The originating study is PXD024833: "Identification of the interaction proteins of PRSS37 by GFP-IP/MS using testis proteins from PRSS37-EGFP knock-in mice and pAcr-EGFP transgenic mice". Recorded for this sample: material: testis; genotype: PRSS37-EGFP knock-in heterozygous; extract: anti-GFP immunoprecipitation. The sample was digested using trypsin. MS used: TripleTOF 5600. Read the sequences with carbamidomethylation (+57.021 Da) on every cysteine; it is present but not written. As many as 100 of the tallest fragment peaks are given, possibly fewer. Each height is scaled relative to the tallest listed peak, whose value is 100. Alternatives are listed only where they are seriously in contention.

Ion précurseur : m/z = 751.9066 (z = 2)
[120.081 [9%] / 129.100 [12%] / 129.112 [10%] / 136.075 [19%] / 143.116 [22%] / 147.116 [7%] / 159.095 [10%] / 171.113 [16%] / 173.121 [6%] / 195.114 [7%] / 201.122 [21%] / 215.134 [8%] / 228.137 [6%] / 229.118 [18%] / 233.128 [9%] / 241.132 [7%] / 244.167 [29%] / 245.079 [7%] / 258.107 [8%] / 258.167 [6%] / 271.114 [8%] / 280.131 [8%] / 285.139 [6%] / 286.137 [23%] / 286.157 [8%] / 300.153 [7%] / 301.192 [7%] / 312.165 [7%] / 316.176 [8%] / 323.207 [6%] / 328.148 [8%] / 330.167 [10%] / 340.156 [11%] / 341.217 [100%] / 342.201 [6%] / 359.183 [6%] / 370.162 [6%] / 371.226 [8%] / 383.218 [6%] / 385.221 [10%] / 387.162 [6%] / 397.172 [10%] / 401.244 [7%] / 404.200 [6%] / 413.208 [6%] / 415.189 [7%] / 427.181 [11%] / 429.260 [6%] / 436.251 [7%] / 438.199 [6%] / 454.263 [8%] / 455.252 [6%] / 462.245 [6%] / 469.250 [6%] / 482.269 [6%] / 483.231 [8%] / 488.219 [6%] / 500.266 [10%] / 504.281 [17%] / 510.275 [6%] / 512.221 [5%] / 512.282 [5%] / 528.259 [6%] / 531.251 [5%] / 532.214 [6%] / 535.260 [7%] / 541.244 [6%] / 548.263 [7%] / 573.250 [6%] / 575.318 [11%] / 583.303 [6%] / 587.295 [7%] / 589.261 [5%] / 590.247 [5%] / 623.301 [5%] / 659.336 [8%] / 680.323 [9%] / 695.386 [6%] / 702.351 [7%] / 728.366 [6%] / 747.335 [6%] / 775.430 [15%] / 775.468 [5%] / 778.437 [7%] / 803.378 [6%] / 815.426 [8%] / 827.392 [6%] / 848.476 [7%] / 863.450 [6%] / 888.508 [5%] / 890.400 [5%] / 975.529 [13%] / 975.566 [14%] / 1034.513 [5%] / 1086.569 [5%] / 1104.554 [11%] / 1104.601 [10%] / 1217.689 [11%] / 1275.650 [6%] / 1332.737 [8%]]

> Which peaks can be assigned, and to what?
ion	m/z
imm Y	136.075
a_2	143.116
b_2	171.113
y_2	244.167
b_3	286.137
y_3-H2O	323.207
LES internal	330.167
y_3	341.217
IDL internal	342.201
y_8-NH3²⁺	436.251
y_4	504.281
b_5	528.259
y_5	575.318
y_7	775.430
y_8	888.508
y_9	975.566
y_10-H2O	1086.569
y_10	1104.601
y_11	1217.689

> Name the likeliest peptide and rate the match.
GIDLESITVAYPPK (very strong)

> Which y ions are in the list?
y2, y3, y4, y5, y7, y8, y9, y10 and y11.